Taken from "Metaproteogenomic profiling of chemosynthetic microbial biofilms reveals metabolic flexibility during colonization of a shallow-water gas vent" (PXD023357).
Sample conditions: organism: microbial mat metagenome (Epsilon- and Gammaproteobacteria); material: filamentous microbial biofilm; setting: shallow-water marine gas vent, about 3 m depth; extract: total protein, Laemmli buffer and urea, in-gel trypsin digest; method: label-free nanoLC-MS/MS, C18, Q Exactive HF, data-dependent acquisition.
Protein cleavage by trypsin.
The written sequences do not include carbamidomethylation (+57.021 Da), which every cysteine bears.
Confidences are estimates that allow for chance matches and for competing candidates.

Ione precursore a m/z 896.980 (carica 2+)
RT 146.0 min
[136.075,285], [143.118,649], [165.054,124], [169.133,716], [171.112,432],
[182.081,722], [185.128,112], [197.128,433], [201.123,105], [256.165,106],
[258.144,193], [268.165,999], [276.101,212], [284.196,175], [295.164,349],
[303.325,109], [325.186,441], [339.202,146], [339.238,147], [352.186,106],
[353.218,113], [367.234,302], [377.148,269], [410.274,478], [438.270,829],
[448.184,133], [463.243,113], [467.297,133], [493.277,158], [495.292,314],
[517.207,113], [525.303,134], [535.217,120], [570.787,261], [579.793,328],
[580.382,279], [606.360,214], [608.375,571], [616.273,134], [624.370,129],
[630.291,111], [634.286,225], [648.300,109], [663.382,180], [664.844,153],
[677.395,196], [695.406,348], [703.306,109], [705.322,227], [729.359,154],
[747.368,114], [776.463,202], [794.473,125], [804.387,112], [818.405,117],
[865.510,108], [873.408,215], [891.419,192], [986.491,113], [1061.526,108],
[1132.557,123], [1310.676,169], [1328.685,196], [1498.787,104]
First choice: GLPVAGLSVATM[+15.9949]QSLGLY - 0.99
Mods: oxidation on M12 | Formula: C80H133N19O25S | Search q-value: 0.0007 | Measured neutral mass: 1791.945 Da | Stretches of unproven order: G1-L2, T11-S14
Assignments:
- imm(Y), 136.075
- a2, 143.118
- internal PV-CO, 169.133
- b2, 171.112
- y1, 182.081
- internal PV, 197.128
- internal LS, 201.123
- internal GLS, 258.144
- b3, 268.165
- internal M[+15.9949]Q, 276.101
- internal LGL, 284.196
- y2, 295.164
- internal PVAG, 325.186
- a4, 339.238
- y3, 352.186
- b4, 367.234
- internal TM[+15.9949]Q, 377.148
- a5, 410.274
- b5, 438.270
- internal ATM[+15.9949]Q, 448.184
- a6, 467.297
- b6, 495.292
- internal PVAGLS, 525.303
- a7, 580.382
- b7, 608.375
- b8-H2O, 677.395
- b8, 695.406
- b9-H2O, 776.463
- b9, 794.473
- b10, 865.510
- b14-H2O, 1310.676
- b14, 1328.685
- b16, 1498.787